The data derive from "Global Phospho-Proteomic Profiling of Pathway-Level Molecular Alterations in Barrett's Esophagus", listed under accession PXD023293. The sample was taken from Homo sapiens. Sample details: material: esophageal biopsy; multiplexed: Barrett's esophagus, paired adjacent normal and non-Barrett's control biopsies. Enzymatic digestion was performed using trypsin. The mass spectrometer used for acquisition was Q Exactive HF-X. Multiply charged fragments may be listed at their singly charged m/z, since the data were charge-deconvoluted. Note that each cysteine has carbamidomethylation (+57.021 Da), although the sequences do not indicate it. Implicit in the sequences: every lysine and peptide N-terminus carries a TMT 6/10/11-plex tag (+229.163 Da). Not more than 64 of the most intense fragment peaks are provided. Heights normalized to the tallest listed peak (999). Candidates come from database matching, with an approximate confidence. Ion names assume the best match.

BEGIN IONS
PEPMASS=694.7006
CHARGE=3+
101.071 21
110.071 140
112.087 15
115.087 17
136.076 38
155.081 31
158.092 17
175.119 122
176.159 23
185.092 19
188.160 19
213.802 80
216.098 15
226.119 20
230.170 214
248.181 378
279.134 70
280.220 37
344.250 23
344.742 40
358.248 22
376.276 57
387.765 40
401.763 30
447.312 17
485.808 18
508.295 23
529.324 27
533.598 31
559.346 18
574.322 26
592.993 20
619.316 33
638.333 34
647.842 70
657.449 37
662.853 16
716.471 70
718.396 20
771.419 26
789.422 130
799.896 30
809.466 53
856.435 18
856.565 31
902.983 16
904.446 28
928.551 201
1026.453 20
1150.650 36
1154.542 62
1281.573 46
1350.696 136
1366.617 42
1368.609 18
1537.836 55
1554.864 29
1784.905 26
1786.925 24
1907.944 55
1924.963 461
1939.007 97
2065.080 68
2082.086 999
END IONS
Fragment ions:
y1 175.119
y5 619.316
y7 789.422
y8 904.446
y10 1154.542
y12 1366.617
b2 716.471
b4 928.551
b5 2+ 508.295
b8 1350.696
y1-NH3 158.092
b7-H2O 2+ 638.333
p 2082.086
imm(Q) 101.071
imm(R-NH3) 112.087
imm(Y) 136.076
tag ion 230.170
Candidate: KEPDSYDGITTNQR - 0.99
Elemental formula: C83[13C]8H146N22[15N]2O31
Calculated mass: 2081.0795 Da
Explained intensity: 47%
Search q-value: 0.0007
Measured neutral mass: 2081.080 Da